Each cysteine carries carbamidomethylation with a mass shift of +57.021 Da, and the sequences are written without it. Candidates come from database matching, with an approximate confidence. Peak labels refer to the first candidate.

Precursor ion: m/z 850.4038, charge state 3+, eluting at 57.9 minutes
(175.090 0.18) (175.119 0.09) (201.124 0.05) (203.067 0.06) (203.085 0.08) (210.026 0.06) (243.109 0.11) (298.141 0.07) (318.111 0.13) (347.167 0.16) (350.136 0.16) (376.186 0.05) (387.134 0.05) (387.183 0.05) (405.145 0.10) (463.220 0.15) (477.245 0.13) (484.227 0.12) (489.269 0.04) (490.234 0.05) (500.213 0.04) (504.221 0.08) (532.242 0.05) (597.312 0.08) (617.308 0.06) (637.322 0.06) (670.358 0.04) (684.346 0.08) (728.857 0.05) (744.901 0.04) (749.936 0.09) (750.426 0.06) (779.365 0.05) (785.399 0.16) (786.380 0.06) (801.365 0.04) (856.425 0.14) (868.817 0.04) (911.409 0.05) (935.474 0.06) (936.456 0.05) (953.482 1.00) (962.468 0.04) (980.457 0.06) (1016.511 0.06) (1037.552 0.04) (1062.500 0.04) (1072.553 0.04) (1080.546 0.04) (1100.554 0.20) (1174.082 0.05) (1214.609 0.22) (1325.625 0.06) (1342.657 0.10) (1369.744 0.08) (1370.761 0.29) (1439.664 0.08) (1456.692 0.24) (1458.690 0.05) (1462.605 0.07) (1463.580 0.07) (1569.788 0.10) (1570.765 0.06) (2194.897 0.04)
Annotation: 175.119: y1, 347.167: y3, 484.227: y4, 597.312: y5, 684.346: y6, 785.399: y7, 856.425: y8, 953.482: y9, 477.245: y9^2, 1100.554: y10, 1214.609: y11, 1342.657: y12, 1456.692: y13, 728.857: y13^2, 1569.788: y14, 1016.511: y18^2, 1174.082: y21^2, 203.085: b2, 318.111: b3, 405.145: b4, 980.457: b9, 935.474: y9-H2O, 936.456: y9-NH3, 1325.625: y12-NH3, 1439.664: y13-NH3, 387.134: b4-H2O, 500.213: b5-H2O, 175.090: a2, 201.124: int SL, 203.067: int DS, 243.109: int NQ, 350.136: int SDF, 376.186: int DFL, 463.220: int LSDF, 489.269: int DFLI, 504.221: int NQNF
Sequence: MADSLSDFLINQNFPATSIHGDR, firm, 99%
Modifications: none
Chemical formula: C110H169N31O37S
Calculated mass: 2548.2016 Da
Error: -4.7 ppm
Bonds covered: 17 of 22
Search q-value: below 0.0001
Measured neutral mass: 2548.190 Da

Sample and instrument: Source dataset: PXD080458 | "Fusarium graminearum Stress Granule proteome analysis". The biological material was derived from Fusarium graminearum. The sample: extract: stress granule-enriched fraction. Peptides were produced with trypsin as the protease. What were the spectra measured on? Q Exactive.